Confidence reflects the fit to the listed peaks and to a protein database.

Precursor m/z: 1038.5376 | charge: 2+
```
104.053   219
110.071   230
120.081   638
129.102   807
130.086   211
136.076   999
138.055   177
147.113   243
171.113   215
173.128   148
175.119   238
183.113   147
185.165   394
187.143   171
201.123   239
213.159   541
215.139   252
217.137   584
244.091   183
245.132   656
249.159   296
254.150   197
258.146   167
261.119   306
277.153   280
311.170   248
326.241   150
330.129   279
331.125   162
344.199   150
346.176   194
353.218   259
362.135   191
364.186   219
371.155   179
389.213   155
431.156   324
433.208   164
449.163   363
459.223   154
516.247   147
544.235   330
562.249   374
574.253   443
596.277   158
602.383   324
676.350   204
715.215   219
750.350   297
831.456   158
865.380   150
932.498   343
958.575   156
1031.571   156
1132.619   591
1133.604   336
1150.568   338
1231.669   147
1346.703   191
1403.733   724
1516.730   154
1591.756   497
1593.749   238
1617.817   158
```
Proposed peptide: MIVDDVGDVTVTNDGATILK (prob. 0.90)
Mods: none
Precursor error: +7.2 ppm
Bonds covered: 13 of 19
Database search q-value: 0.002
Neutral mass: 2075.061 Da
Fragment annotation:
```
104.053   219 [imm M]
110.071   230 [?]
120.081   638 [?]
129.102   807 [y1-H2O+]
130.086   211 [y1-NH3+]
136.076   999 [?]
138.055   177 [?]
147.113   243 [y1+]
171.113   215 [?]
173.128   148 [?]
175.119   238 [?]
183.113   147 [?]
185.165   394 [?]
187.143   171 [?]
201.123   239 [?]
213.159   541 [?]
215.139   252 [?]
217.137   584 [a2+]
244.091   183 [internal DGA]
245.132   656 [b2+]
249.159   296 [?]
254.150   197 [?]
258.146   167 [?]
261.119   306 [?]
277.153   280 [?]
311.170   248 [?]
326.241   150 [?]
330.129   279 [internal VDD]
331.125   162 [internal TND]
344.199   150 [b3+]
346.176   194 [?]
353.218   259 [?]
362.135   191 [?]
364.186   219 [?]
371.155   179 [?]
389.213   155 [?]
431.156   324 [?]
433.208   164 [?]
449.163   363 [?]
459.223   154 [b4+]
516.247   147 [?]
544.235   330 [?]
562.249   374 [?]
574.253   443 [b5+]
596.277   158 [?]
602.383   324 [y6+]
676.350   204 [?]
715.215   219 [?]
750.350   297 [?]
831.456   158 [y8+]
865.380   150 [?]
932.498   343 [y9+]
958.575   156 [?]
1031.571   156 [y10+]
1132.619   591 [y11+]
1133.604   336 [?]
1150.568   338 [?]
1231.669   147 [y12+]
1346.703   191 [y13+]
1403.733   724 [y14+]
1516.730   154 [?]
1591.756   497 [?]
1593.749   238 [?]
1617.817   158 [y16+]
```

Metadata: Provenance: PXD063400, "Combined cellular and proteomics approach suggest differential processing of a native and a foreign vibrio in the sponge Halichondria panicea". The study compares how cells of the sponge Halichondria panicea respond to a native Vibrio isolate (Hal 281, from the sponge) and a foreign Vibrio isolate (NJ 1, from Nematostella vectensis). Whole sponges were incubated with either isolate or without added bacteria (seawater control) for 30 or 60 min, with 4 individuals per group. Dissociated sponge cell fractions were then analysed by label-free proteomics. Sample details: organism: Halichondria panicea; material: dissociated sponge cells. The proteins had been digested by trypsin. Peptides were fragmented with HCD and the spectra were recorded on Q Exactive Plus.